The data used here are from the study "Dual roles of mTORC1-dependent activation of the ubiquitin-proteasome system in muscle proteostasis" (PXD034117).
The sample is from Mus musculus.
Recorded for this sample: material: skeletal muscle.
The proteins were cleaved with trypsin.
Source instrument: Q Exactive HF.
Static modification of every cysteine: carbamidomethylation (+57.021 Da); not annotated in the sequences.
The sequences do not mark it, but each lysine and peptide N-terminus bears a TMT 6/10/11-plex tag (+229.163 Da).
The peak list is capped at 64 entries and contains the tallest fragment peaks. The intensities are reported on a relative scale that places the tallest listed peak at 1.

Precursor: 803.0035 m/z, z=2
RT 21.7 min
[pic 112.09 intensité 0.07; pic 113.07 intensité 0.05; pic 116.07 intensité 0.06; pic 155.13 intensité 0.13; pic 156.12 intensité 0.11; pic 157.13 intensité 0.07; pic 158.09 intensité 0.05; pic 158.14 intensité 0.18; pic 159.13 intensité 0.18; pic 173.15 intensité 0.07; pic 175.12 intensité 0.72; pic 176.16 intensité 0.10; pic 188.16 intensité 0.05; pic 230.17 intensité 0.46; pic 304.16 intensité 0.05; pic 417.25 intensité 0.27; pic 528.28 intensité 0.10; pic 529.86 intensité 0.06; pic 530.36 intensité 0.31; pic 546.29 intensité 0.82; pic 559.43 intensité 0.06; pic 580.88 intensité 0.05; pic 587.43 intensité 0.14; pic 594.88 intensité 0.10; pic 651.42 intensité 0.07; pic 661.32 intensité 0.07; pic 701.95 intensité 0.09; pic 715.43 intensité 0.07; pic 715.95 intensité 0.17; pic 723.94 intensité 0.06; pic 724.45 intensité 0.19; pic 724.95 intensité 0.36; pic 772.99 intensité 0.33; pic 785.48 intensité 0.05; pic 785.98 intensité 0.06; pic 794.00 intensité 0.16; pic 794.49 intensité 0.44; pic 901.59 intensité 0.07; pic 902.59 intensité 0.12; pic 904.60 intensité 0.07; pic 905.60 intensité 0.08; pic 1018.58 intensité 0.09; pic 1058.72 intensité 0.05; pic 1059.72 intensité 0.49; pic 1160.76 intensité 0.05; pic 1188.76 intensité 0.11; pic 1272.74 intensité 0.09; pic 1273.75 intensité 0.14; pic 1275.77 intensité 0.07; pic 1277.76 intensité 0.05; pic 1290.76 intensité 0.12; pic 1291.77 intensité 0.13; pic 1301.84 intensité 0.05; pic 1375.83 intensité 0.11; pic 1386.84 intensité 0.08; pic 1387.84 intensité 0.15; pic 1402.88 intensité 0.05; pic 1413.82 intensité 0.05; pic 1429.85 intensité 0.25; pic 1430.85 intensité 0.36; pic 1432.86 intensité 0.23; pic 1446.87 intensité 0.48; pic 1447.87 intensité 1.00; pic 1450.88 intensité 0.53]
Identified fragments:
112.09,imm(R-NH3)
158.09,y1-NH3+
175.12,y1+
230.17,whole tag
304.16,y2+
417.25,y3+
528.28,y4-H2O+
546.29,y4+
559.43,a1+
587.43,b1+
594.88,b4++
651.42,b5++
661.32,y5+
715.95,b6++
794.00,p-H2O++
794.49,p-NH3++
1018.58,y6+
1059.72,b3+
1160.76,a4+
1188.76,b4+
1301.84,b5+
Peptide call: KKDELER, probability 99%
Chemical formula: C62[13C]12H128N15[15N]3O20; Monoisotopic mass: 1603.9866 Da; Intensity explained: 40%; Bond coverage: 6 of 6; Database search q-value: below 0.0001; Protein: Small ribosomal subunit protein uS7 (Rps5, P97461); Protein positions: 192-198